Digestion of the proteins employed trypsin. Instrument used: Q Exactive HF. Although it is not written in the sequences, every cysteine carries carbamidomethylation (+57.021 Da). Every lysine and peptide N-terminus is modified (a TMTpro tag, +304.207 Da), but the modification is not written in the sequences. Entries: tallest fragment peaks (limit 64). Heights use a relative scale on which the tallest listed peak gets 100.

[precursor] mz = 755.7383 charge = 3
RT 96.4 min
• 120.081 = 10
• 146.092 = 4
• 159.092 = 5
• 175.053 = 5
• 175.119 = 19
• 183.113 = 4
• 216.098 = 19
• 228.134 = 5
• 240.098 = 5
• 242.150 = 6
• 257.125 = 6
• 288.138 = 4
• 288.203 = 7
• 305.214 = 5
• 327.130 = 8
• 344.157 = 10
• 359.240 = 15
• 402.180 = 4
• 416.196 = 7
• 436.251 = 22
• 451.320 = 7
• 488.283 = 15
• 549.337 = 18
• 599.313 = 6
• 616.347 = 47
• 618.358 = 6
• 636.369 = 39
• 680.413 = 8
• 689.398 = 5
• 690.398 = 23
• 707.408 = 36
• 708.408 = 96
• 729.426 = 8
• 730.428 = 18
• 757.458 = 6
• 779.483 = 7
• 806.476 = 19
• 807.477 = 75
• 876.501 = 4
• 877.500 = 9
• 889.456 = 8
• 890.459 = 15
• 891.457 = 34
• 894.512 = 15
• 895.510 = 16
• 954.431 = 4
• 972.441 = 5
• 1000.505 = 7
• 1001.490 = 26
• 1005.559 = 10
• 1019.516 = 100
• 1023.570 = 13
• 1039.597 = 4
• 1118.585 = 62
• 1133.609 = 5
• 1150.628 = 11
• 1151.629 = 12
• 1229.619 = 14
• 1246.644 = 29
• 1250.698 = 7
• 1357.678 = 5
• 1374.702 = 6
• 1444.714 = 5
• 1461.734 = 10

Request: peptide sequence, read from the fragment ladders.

With a charge of 3+, the precursor at m/z 755.7383 amounts to 2264.193 Da as a neutral molecule.

Beginning at water plus a proton (19.018), read the y ions from the C-terminus:
y1 175.119: +156.101 = R
y2 288.203: +113.084 = L/I
y3 359.240: +71.037 = A
y4 488.283: +129.043 = E
y5 616.347: +128.064 = Q
y6 729.426: +113.079 = L/I
y7 889.456: +160.030 = C(+57.02)
Spacing between the final y ion and MH+: 1375.74 = a stretch of undetermined residues

From the N-terminus, the b series, with one proton (1.007) as its origin:
b1 436.251: +435.244 = M with the terminal +304.21
b2 549.337: +113.086 = L/I
b3 636.369: +87.032 = S
b4 707.408: +71.039 = A
b5 806.476: +99.068 = V

Between the cleavages of b 806.476 and y 889.456, by the precursor mass: 570.28 = a stretch of undetermined residues

So far the sequence reads MLSAV{570.28}CLQEALR, with masses in place of the unread parts. Mass does not tell L from I, so L stands for either.

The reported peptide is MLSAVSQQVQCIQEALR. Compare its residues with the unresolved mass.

SQQVQ accounts for the 570.28 gap (calc. 570.276).
Peptide mass: 2264.194 Da (calculated).

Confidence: 0.99
Fragment ions:
175.119	y1
288.203	y2
305.214	tag ion
344.157	int(SQQ)
359.240	y3
402.180	int(QCI)
436.251	b1
488.283	y4
549.337	b2
599.313	y5-17
616.347	y5
618.358	b3-18
636.369	b3
689.398	b4-18
707.408	b4
729.426	y6
806.476	b5
889.456	y7